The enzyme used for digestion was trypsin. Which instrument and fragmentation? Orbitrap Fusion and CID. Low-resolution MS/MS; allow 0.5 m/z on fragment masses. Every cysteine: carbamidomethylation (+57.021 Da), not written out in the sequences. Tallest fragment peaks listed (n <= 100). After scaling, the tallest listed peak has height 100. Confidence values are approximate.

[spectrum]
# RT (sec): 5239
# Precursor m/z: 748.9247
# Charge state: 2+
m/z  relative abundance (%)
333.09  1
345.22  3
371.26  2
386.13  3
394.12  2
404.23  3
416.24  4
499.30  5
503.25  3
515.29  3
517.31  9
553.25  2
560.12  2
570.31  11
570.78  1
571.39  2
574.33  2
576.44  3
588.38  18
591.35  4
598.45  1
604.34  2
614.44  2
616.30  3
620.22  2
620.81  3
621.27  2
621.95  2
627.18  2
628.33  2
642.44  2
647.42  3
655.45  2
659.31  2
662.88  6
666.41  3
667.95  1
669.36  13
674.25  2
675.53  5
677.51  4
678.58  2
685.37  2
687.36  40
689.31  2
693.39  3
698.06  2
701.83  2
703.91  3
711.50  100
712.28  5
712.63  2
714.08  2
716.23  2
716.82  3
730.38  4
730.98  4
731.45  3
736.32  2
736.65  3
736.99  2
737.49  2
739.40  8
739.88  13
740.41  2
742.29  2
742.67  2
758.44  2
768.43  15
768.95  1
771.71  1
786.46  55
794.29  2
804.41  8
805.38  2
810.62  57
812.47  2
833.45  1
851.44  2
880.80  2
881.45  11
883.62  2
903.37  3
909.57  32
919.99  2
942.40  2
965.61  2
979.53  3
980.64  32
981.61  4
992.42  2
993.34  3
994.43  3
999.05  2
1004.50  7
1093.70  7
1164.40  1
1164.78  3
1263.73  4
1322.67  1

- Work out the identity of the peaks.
  * 711.50 = y7
* 810.62 = y8
* 909.57 = y9
* 980.64 = y10
* 1093.70 = y11
* 662.88 = y13^2
* 404.23 = b4
* 588.38 = b6
* 687.36 = b7
* 786.46 = b8
* 883.62 = b9
* 1263.73 = b13
* 693.39 = y7-18
* 386.13 = b4-18
* 570.31 = b6-18
* 669.36 = b7-18
* 768.43 = b8-18
* 758.44 = a8
* 517.31 = b5 or y5
* 739.88 = precursor-18^2
* 981.61 = y10 iso1

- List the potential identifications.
  TACALAVVPPALVSK
Estimated confidence: confident

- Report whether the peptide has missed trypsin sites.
  No.

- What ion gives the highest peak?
  m/z 711.50 = y7; the last 7 residues (PPALVSK), charge 1+.